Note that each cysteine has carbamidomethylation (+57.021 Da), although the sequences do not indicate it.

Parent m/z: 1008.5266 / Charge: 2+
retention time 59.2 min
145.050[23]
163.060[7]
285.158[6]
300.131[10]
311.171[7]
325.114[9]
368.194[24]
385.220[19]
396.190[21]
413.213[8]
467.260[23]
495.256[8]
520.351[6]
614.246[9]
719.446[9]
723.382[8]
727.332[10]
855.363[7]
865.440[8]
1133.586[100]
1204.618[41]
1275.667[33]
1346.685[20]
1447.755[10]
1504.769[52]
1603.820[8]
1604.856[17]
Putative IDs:
- GANGLVGTAAAPSDDAQILFK: 0.99
Mods: none
Formula: C88H142N24O30
Precursor mass error: +3.1 ppm
Cleavages seen: 10 of 20
Order not shown by the fragments: G1-G4, P12-D15, A16-Q17, I18-K21
Peak annotations: 520.351 = y4, 719.446 = y6 +AQ, 1133.586 = y10, 1204.618 = y11 +A, 1275.667 = y12 +A, 1346.685 = y13 +A, 1447.755 = y14 +T, 1504.769 = y15 +G, 1603.820 = y16 +V, 300.131 = b4, 413.213 = b5 +L, 396.190 = b5-NH3, 495.256 = b6-NH3, 723.382 = b9-H2O, 865.440 = b11-H2O, 385.220 = a5, 285.158 = internal-NGL, 311.171 = internal-AAAP, 614.246 = internal-PSDDAQ

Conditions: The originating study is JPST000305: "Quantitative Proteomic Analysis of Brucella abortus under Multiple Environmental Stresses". Sample organism: Brucella abortus. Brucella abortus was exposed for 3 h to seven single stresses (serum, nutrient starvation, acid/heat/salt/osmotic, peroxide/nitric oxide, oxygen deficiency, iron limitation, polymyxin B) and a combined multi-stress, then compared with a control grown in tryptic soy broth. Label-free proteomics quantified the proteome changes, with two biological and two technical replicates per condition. The sample: strain: 104-M; material: cells. Cleaved with trypsin. Instrument: Q Exactive.